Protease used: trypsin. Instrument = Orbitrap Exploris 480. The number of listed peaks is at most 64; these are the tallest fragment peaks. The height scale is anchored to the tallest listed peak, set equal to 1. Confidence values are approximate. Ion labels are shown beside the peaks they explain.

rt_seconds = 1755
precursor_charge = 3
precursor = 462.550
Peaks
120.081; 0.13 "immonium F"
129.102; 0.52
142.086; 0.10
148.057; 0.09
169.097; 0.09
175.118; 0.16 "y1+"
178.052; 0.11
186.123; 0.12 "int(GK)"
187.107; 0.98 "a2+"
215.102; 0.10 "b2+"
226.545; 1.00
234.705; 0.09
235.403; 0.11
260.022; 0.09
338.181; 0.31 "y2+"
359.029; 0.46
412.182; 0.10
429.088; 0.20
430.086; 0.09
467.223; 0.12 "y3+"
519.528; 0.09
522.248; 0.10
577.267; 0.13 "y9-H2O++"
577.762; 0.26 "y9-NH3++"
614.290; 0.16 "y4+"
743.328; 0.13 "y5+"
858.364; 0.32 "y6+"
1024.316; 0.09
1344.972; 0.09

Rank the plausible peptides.
#1 DVQGKDEFEYR (confident, 99%)

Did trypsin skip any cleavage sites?
It contains 1, located after K5.

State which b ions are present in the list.
b2.

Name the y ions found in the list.
y1, y2, y3, y4, y5 and y6.

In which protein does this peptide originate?
DUF4350 domain-containing protein (SAMN02745226_00470, A0A1M7S4X4), residues 308 to 318.